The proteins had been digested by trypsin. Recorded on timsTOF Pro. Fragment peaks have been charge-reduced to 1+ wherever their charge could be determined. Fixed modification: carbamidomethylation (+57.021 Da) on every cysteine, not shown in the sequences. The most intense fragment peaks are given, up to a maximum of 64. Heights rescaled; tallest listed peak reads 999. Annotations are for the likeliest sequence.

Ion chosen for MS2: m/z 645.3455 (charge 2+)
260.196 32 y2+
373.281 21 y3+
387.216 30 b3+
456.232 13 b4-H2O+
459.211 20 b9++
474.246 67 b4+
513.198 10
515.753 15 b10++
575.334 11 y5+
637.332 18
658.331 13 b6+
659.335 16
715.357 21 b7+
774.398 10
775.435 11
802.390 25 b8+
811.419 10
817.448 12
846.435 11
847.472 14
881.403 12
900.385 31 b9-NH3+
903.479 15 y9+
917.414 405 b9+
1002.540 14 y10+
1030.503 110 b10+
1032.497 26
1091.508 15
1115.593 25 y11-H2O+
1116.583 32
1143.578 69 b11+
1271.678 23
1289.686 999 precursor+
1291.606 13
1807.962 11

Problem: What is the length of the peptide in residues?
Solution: 12 amino acid residues.

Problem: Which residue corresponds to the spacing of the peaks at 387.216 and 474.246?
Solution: Measured gap 87.030 versus residue mass 87.032: a match to serine (S).

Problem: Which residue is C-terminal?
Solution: K, that is, lysine.

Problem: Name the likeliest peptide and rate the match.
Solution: RMVSPSGSDLLK
Reliability: 0.99
Could also be: none

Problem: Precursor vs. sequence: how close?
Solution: Calculation gives m/z 645.3477, hence an error of -3.5 ppm.

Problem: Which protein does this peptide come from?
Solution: Cysteine-rich secretory protein 1 (Crisp1, Q03401), residues 51 to 62.